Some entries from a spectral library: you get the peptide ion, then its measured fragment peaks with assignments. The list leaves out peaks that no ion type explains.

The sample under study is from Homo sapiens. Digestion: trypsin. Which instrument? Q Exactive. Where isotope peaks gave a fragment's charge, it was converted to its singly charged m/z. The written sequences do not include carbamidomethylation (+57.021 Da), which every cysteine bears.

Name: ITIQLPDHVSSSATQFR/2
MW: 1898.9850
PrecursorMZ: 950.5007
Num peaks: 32
175.119 5 y1
187.144 5 a2
197.128 5 b2-18
214.155 4 IQ-28 internal
215.139 15 b2
237.134 1 HV internal
242.149 14 IQ internal
310.212 11 b3-18
325.186 1 TIQ-18 internal
328.223 2 b3
343.197 9 TIQ internal
350.145 3 PDH internal
355.235 2 IQL internal
428.287 1 a4
438.272 4 b4-18
456.281 20 b4
541.374 1 a5
551.358 1 b5-18
560.281 4 y10^2
569.365 3 b5
786.890 1 y14^2
796.388 2 y7
883.425 20 y8
918.511 2 b8
982.496 9 y9
1119.551 15 y10
1313.621 4 y12-18
1331.637 100 y12
1444.717 21 y13
1554.765 6 y14-18
1685.862 8 y15
1786.902 5 y16
Probability correct: 99%

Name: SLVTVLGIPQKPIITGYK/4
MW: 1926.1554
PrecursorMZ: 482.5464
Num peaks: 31
136.076 8 imm. Y
147.113 7 y1
173.128 41 a2
183.113 4 b2-18
183.150 3 IP-28 internal
198.124 11 PQ-28 internal
201.123 29 b2
211.144 4 IP internal
213.160 3 LV internal
226.118 47 PQ internal
282.181 7 b3-18
296.197 2 LVT-18 internal
300.191 10 b3
310.177 4 y2
314.209 2 LVT internal
324.227 2 PII internal
354.213 12 PQK internal
367.199 7 y3
383.228 15 b4-18
401.238 8 b4
468.244 22 y4
500.304 3 b5
515.305 4 y9-18^2
564.348 3 PQKPI internal
581.327 11 y5
652.401 3 b7-18
670.409 3 b7
791.467 68 y7
919.565 27 y8
1144.673 100 y10
1764.021 2 b17-17
Probability correct: 98%